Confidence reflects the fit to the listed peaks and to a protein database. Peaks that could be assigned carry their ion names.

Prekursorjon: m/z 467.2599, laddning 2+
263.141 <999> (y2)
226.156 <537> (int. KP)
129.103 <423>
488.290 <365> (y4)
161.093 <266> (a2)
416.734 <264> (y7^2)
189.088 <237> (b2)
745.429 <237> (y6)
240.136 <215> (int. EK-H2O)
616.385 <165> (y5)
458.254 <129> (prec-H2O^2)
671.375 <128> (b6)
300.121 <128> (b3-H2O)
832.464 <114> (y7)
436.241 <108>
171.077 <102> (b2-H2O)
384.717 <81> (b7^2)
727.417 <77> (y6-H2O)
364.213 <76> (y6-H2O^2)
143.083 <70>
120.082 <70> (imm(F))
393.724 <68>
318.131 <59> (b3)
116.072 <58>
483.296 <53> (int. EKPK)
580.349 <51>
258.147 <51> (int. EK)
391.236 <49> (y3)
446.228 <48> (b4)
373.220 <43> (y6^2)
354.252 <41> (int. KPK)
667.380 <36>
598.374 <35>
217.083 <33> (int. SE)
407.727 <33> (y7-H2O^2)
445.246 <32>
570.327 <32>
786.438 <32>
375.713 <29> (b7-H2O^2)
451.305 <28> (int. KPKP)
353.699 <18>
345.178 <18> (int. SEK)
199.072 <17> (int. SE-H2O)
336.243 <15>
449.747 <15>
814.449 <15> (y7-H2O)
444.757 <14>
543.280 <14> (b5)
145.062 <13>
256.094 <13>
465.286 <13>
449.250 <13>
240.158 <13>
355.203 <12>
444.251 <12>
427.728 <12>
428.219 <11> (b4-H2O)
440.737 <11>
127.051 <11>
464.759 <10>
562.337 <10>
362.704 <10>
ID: TSEKPKPF - very high, 99%
Error: +9.1 ppm | From protein: Mitochondrial genome maintenance exonuclease 1 (MGME1, Q9BQP7) | Organism: Homo sapiens

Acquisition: Origin (species): Homo sapiens. Precursor fragmentation: HCD.